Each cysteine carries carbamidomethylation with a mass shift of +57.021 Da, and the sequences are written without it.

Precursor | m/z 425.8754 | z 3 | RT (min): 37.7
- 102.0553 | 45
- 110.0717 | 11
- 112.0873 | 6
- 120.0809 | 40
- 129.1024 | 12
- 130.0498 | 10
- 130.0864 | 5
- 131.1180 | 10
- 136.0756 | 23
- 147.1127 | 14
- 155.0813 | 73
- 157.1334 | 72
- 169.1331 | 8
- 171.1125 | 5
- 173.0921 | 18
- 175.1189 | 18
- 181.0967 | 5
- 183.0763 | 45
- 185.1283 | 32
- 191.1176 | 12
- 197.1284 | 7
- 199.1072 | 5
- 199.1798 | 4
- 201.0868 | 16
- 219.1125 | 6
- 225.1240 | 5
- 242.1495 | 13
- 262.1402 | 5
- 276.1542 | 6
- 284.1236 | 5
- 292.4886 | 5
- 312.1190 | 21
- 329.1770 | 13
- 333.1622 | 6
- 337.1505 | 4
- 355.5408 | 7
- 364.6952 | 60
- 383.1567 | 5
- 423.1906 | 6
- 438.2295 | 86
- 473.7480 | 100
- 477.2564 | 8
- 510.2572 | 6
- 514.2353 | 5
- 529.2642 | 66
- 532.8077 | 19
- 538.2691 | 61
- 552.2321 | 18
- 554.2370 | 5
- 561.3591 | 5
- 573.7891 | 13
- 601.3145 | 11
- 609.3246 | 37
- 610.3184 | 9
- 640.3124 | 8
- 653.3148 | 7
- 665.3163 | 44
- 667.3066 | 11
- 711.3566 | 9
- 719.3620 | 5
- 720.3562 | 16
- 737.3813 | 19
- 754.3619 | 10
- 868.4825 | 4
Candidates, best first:
1. EAEAFAYYRR (near certain, 99%)
Modifications: none | Precursor error: -0.0 ppm | Bond coverage: 7 of 9 | Source protein: MAX gene-associated protein (MGA, Q8IWI9) | Protein positions: 2417-2426 | Protein's organism: Homo sapiens | Observed mass: 1274.604 Da | Order not fixed by the main ion series: Y7-R9
Labelled peaks:
- 102.0553 | 45 (a1)
- 110.0717 | 11 (unassigned)
- 112.0873 | 6 (imm. R-NH3)
- 120.0809 | 40 (imm. F)
- 129.1024 | 12 (unassigned)
- 130.0498 | 10 (unassigned)
- 130.0864 | 5 (unassigned)
- 131.1180 | 10 (unassigned)
- 136.0756 | 23 (imm. Y)
- 147.1127 | 14 (unassigned)
- 155.0813 | 73 (unassigned)
- 157.1334 | 72 (unassigned)
- 169.1331 | 8 (unassigned)
- 171.1125 | 5 (unassigned)
- 173.0921 | 18 (a2)
- 175.1189 | 18 (y1)
- 181.0967 | 5 (unassigned)
- 183.0763 | 45 (b2-H2O)
- 185.1283 | 32 (unassigned)
- 191.1176 | 12 (int. AF-CO)
- 197.1284 | 7 (unassigned)
- 199.1072 | 5 (unassigned)
- 199.1798 | 4 (unassigned)
- 201.0868 | 16 (b2)
- 219.1125 | 6 (int. AF)
- 225.1240 | 5 (unassigned)
- 242.1495 | 13 (unassigned)
- 262.1402 | 5 (unassigned)
- 276.1542 | 6 (unassigned)
- 284.1236 | 5 (unassigned)
- 292.4886 | 5 (unassigned)
- 312.1190 | 21 (b3-H2O)
- 329.1770 | 13 (y4(2+))
- 333.1622 | 6 (unassigned)
- 337.1505 | 4 (unassigned)
- 355.5408 | 7 (unassigned)
- 364.6952 | 60 (y5(2+))
- 383.1567 | 5 (b4-H2O)
- 423.1906 | 6 (unassigned)
- 438.2295 | 86 (y6(2+))
- 473.7480 | 100 (y7(2+))
- 477.2564 | 8 (y3-NH3)
- 510.2572 | 6 (unassigned)
- 514.2353 | 5 (unassigned)
- 529.2642 | 66 (y8-H2O(2+))
- 532.8077 | 19 (unassigned)
- 538.2691 | 61 (y8(2+))
- 552.2321 | 18 (unassigned)
- 554.2370 | 5 (unassigned)
- 561.3591 | 5 (unassigned)
- 573.7891 | 13 (y9(2+))
- 601.3145 | 11 (unassigned)
- 609.3246 | 37 (unassigned)
- 610.3184 | 9 (unassigned)
- 640.3124 | 8 (unassigned)
- 653.3148 | 7 (unassigned)
- 665.3163 | 44 (unassigned)
- 667.3066 | 11 (unassigned)
- 711.3566 | 9 (y5-NH3)
- 719.3620 | 5 (unassigned)
- 720.3562 | 16 (unassigned)
- 737.3813 | 19 (unassigned)
- 754.3619 | 10 (unassigned)
- 868.4825 | 4 (unassigned)

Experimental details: The sample derives from Homo sapiens. Sample details: strain: U2OS; treatment: hydroxyurea; time: 2 h; extract: His10-SUMO-2 conjugate purification (denaturing). Proteins were digested with trypsin. Fragmented by HCD.